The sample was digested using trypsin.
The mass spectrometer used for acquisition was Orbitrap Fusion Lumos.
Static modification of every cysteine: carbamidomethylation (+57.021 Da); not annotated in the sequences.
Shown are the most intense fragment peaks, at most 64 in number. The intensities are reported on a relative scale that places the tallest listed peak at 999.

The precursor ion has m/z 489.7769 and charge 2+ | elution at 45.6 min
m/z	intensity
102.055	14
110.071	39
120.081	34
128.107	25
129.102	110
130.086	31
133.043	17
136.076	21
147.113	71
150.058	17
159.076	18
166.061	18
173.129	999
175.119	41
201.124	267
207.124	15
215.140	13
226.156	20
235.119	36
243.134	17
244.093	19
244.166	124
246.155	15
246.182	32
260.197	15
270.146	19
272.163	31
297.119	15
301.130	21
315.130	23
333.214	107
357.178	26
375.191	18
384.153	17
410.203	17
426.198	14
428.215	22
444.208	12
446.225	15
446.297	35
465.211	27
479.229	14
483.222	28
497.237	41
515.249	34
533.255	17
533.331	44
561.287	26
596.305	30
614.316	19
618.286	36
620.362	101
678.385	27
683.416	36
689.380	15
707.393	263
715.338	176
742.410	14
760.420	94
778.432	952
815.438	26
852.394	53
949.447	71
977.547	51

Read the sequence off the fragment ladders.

Neutral precursor mass: 977.539 Da, from m/z 489.7769 at charge 2+.

Starting from water plus a proton (19.018), the y series reads from the C-terminus:
y1 147.113: +128.095 = K
y2 246.182: +99.069 = V
y3 333.214: +87.032 = S
y4 446.297: +113.083 = L/I
y5 533.331: +87.034 = S
y6 620.362: +87.031 = S
y7 707.393: +87.031 = S
y8 778.432: +71.039 = A
Subtracting the last y ion from MH+: 200.11 = a gap that may be L/I + S, or T + V (this step gives no order)

b ladder from the N-terminus, baseline proton = 1.007:
b2 201.124: +200.117 = a gap that may be L/I + S, or T + V (this step gives no order)
b3 272.163: +71.039 = A
b5 446.225: +174.062 = a mass that would fit S + S
b6 533.255: +87.030 = S

The steps fix [200.117]ASSSLSVK, where a mass stands for residues that they leave open. L stands for leucine or isoleucine, which have the same mass.

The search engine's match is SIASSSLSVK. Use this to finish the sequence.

200.117 Da is SI, whose residues add up to 200.116.
Calculated mass 977.539 Da; observed 977.539 Da.

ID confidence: 99%
Peak labels: 147.113 [y1] | 246.182 [y2] | 333.214 [y3] | 446.297 [y4] | 533.331 [y5] | 620.362 [y6] | 707.393 [y7] | 778.432 [y8] | 201.124 [b2] | 272.163 [b3] | 446.225 [b5] | 533.255 [b6] | 129.102 [y1-H2O] | 130.086 [y1-NH3] | 689.380 [y7-H2O] | 760.420 [y8-H2O] | 428.215 [b5-H2O] | 515.249 [b6-H2O] | 173.129 [a2] | 244.166 [a3] | 159.076 [int AS]
Likely interfering peptide: KIEFPHPNEEAR, 3+, precursor 489.58. Ions: 175.119 [y1] | 246.155 [y2] | 618.286 [y5] | 715.338 [y6] | 852.394 [y7] | 949.447 [y8]